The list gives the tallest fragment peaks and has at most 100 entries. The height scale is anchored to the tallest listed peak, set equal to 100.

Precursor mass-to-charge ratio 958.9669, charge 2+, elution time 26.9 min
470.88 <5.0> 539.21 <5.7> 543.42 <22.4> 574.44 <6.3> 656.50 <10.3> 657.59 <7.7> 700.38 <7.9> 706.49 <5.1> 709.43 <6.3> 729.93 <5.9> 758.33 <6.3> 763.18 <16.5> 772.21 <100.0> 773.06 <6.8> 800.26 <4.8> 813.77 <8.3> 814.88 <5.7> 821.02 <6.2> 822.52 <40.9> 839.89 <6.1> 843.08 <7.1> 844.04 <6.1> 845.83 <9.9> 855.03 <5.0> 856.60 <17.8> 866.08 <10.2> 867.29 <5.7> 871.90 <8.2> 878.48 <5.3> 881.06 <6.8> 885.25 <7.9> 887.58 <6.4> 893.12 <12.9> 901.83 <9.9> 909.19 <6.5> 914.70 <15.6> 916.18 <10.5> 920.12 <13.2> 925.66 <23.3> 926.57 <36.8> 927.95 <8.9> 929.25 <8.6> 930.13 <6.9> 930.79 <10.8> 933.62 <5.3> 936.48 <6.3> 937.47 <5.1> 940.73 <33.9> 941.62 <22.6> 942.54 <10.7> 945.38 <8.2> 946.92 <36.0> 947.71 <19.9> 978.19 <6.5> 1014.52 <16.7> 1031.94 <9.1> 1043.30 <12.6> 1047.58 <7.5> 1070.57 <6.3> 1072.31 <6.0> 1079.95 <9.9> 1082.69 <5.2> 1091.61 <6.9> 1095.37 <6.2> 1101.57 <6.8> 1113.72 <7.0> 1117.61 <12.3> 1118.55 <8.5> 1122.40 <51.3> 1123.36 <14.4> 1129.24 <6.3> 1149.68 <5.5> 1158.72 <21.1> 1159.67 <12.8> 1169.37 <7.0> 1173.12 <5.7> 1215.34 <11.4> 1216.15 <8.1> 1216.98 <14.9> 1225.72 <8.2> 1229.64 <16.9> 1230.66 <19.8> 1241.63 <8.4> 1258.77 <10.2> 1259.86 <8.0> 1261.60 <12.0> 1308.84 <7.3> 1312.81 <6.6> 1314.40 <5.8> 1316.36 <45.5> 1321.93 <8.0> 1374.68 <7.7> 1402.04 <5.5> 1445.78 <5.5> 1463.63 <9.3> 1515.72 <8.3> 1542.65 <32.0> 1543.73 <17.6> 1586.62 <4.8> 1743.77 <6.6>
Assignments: y5 at 543.42 | y6 +L at 656.50 | y9 +QDD at 1014.52 | y10 +S at 1101.57 | y11 +G at 1158.72 | y12 +A at 1229.64 | y14 +SE at 1445.78 | y15 +P at 1542.65 | y15^2+ at 772.21 | y16^2+ +T at 822.52 | y17^2+ +S at 866.08 | b13 at 1261.60 | b14 +L at 1374.68 | y11 13C at 1159.67 | y15 13C at 1543.73
Candidates, best first:
1. SVSTPSEAGSQDDLGPLTR (prob. 0.99)
Mass error: +3.6 ppm; Share of listed intensity explained: 27%; Cleavages seen: 10 of 18; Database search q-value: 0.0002

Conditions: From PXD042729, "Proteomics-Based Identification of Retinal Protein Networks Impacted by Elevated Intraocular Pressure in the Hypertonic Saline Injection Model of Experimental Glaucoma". This one is from Rattus norvegicus. Conditions of this sample: strain: Brown Norway; material: retina; health: ocular hypertension; treatment: hypertonic saline episcleral vein injection; time: 3 weeks after ocular hypertension. The protease used was trypsin. MS used: LTQ Orbitrap Velos. Low-resolution MS/MS; allow 0.5 m/z on fragment masses.